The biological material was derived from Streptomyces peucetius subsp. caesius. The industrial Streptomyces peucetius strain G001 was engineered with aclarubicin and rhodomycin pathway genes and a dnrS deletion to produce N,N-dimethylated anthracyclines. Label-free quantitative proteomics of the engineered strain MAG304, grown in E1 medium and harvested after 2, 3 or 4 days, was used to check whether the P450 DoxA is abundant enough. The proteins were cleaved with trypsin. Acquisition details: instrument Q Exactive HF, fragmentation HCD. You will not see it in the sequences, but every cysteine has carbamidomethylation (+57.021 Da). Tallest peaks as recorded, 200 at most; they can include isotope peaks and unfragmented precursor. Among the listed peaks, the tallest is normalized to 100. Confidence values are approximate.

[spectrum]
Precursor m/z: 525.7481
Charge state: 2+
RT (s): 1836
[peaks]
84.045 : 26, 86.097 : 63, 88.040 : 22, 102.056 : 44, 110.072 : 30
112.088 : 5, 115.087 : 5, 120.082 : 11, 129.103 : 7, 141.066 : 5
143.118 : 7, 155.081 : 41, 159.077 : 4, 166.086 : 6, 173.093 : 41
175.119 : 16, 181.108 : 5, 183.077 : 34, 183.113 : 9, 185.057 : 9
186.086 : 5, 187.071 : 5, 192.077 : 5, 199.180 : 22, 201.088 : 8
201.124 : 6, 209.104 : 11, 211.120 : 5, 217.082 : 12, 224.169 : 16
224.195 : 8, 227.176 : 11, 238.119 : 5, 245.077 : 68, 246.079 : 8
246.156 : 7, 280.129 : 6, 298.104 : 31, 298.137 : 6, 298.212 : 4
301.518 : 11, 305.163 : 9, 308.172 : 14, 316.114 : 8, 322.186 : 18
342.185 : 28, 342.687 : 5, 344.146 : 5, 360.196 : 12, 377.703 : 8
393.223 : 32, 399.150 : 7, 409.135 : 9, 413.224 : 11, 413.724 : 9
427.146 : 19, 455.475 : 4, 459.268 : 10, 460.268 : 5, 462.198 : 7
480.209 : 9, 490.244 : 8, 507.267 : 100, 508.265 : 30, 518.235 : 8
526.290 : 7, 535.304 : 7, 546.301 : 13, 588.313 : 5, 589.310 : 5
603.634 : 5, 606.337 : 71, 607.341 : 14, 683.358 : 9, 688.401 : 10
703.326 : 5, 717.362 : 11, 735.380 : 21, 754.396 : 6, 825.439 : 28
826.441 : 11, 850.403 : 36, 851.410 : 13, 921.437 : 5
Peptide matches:
1. EADEVNARF | near certain, 99%
Mods: none; Chemical formula: C44H67N13O17; Mass error: +3.7 ppm; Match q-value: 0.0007; Measured neutral mass: 1049.482 Da; Termini: one end was not made by the enzyme; Stretches of unproven order: none
Annotated peaks: 84.045 imm(E-H2O), 88.040 imm(D), 102.056 a1+, 112.088 imm(R-NH3), 120.082 imm(F), 159.077 int(AD-CO), 166.086 y1+, 173.093 a2+, 183.077 b2-H2O+, 186.086 int(NA), 187.071 int(AD), 201.088 b2+, 217.082 int(DE-CO), 245.077 int(DE), 246.079 int(DE) iso1, 298.104 b3-H2O+, 305.163 y2-NH3+, 316.114 b3+, 322.186 y2+, 344.146 int(DEV), 393.223 y3+, 427.146 b4-H2O+, 490.244 y4-NH3+, 507.267 y4+, 508.265 y4+ iso1, 589.310 y5-NH3+, 606.337 y5+, 607.341 y5+ iso1, 717.362 y6-H2O+, 735.380 y6+, 850.403 y7+, 851.410 y7+ iso1, 921.437 y8+